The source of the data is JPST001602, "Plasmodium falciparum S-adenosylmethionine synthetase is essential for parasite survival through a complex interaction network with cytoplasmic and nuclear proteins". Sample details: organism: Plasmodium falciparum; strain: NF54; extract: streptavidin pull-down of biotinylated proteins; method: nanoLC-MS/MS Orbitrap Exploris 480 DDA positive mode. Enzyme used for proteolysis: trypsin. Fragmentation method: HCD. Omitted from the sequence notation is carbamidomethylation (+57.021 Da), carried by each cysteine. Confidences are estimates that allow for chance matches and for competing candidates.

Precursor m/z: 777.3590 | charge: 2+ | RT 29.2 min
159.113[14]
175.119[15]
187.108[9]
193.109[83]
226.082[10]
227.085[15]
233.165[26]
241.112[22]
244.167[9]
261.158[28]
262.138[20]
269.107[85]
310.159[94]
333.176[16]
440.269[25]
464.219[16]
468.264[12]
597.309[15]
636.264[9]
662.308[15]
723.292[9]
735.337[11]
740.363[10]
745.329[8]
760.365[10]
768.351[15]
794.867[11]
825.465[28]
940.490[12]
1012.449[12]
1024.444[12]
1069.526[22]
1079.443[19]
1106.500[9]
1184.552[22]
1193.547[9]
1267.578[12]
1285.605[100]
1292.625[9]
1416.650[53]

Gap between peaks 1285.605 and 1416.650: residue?
For a gap of 131.045, the match is methionine (M), with residue mass 131.040.

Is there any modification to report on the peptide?
No reportable modification.

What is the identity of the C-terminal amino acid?
The residue is arginine (R).

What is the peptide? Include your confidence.
HMTDEDYILFNR
Estimated probability: 99%

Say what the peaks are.
175.119 -> y(1); 825.465 -> y(6); 940.490 -> y(7); 1069.526 -> y(8); 1184.552 -> y(9); 1285.605 -> y(10); 1416.650 -> y(11); 269.107 -> b(2); 241.112 -> a(2); 768.351 -> precursor-H2O++; 233.165 -> internal-LF-CO; 261.158 -> internal-LF

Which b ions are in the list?
b2.

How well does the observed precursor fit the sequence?
Using the theoretical m/z of 777.3563, one obtains an error of +3.5 ppm.

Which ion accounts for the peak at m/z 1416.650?
That's y(11) at m/z 1416.650, in other words the last 11 residues (MTDEDYILFNR), charge 1+.